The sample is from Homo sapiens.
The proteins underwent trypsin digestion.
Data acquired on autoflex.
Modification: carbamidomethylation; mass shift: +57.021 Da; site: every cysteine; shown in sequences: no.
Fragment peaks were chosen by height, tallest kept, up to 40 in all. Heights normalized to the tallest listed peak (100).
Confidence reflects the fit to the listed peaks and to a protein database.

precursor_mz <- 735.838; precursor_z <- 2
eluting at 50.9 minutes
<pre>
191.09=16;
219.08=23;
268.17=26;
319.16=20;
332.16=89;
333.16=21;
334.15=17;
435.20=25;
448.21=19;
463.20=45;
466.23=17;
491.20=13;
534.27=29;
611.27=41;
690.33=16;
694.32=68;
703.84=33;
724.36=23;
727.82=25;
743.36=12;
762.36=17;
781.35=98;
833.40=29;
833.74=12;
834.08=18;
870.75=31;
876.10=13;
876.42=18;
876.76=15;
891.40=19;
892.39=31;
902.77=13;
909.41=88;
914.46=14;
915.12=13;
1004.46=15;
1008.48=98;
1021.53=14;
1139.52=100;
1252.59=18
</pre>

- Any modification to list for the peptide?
  Yes. Modification entry: oxidation on M1.

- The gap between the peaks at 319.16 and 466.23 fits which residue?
  For a gap of 147.07, the match is phenylalanine (F), with residue mass 147.07.

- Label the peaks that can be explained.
  a(2): 191.09
b(2): 219.08
b(3)-CH4SO: 268.17
y(3): 319.16
b(3): 332.16
a(4): 435.20
y(4)-H2O: 448.21
b(4): 463.20
y(4): 466.23
internal PMFD: 491.20
b(6): 690.33
y(6): 694.32
precursor-CH4SO 2+: 703.84
y(7): 781.35
y(8)-H2O: 891.40
y(8)-NH3: 892.39
y(8): 909.41
y(9): 1008.48
y(10): 1139.52
y(11): 1252.59

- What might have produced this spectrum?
  M(+15.99)AIMVQSPMFDGK - 0.99

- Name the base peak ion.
  The ion y(10) accounts for m/z 1139.52: the last 10 residues (MVQSPMFDGK), charge 1+.